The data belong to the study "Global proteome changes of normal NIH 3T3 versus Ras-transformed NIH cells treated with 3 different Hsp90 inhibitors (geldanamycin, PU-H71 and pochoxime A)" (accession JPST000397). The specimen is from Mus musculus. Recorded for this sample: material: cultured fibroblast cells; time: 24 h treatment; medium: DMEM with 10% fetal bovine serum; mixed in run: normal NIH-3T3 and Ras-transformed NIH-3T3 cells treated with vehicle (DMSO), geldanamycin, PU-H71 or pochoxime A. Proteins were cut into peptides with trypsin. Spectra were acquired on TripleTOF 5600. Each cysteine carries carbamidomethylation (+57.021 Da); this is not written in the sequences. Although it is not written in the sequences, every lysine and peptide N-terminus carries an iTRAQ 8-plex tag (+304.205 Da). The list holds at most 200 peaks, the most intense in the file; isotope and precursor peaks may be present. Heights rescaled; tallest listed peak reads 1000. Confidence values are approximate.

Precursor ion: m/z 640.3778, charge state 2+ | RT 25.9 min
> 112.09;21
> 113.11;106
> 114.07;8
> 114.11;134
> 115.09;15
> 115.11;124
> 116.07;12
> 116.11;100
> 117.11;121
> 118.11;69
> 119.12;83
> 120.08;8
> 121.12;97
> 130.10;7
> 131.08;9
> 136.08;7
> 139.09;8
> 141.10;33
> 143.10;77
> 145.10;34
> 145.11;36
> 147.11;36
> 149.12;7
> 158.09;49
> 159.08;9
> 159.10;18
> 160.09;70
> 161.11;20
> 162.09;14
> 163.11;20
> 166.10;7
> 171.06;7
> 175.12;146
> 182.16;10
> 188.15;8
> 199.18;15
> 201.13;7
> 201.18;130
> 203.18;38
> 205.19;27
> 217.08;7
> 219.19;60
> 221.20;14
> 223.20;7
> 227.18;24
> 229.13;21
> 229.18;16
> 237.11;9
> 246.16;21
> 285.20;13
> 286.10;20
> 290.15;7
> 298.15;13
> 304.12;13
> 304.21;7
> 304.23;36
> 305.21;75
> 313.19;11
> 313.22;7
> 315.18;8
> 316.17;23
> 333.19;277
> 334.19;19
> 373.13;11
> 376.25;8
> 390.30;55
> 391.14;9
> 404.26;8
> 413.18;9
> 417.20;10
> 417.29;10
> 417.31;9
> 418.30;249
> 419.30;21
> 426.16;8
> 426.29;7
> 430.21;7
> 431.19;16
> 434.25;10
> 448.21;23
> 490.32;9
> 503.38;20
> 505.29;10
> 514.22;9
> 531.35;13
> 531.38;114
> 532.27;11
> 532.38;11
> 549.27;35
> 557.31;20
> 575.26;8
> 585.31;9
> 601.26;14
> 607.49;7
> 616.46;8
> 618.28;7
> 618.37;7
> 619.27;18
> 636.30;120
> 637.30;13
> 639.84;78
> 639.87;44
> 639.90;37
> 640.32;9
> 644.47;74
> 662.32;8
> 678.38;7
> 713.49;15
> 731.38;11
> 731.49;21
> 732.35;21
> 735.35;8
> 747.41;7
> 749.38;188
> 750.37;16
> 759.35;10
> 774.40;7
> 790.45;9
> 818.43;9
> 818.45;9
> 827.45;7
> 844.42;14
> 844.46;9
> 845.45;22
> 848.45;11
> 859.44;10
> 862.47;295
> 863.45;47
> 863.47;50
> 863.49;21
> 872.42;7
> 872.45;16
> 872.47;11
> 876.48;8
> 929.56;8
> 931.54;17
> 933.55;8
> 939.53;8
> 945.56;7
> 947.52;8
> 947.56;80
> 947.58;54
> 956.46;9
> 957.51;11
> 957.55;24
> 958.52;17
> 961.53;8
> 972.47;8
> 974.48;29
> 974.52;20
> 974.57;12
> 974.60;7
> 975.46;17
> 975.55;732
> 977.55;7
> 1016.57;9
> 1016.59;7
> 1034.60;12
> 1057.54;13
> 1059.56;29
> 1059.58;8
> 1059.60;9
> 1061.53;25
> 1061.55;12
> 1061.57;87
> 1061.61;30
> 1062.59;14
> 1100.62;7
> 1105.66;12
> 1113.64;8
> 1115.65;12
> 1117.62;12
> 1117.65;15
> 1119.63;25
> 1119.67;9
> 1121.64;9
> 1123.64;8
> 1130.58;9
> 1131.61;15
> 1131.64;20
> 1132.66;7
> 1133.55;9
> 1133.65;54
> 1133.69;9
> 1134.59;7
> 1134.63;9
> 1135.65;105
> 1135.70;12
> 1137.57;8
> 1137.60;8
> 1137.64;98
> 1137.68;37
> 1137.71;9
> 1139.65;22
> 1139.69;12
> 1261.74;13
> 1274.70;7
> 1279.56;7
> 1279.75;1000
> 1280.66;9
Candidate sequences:
  LLLSTDSAR [0.99]
Calculated monoisotopic mass: 1278.7450 Da
Share of listed intensity explained: 53%
Species: Mus musculus
Observed mass: 1278.741 Da
Peak annotations:
* 112.09 = imm R-NH3
* 113.11 = reporter
* 114.11 = reporter
* 115.11 = reporter
* 116.11 = reporter
* 117.11 = reporter
* 118.11 = reporter
* 119.12 = reporter
* 121.12 = reporter
* 158.09 = y1-NH3
* 175.12 = y1
* 229.13 = y2-NH3
* 246.16 = y2
* 315.18 = y3-H2O
* 316.17 = y3-NH3
* 333.19 = y3
* 334.19 = y3 iso1
* 390.30 = a1
* 417.20 = LSTD internal
* 418.30 = b1
* 419.30 = b1 iso1
* 430.21 = y4-H2O
* 431.19 = y4-NH3
* 448.21 = y4
* 503.38 = a2
* 531.38 = b2
* 532.38 = b2 iso1
* 549.27 = y5
* 618.28 = y6-H2O
* 619.27 = y6-NH3
* 636.30 = y6
* 637.30 = y6 iso1
* 644.47 = b3
* 713.49 = b4-H2O
* 731.38 = y7-H2O
* 731.49 = b4
* 732.35 = y7-NH3
* 749.38 = y7
* 844.46 = y8-H2O
* 845.45 = y8-NH3
* 862.47 = y8
* 863.47 = y8 iso1
* 929.56 = b6-H2O
* 947.58 = b6
* 1016.59 = b7-H2O
* 1034.60 = b7
* 1105.66 = b8
* 1279.75 = p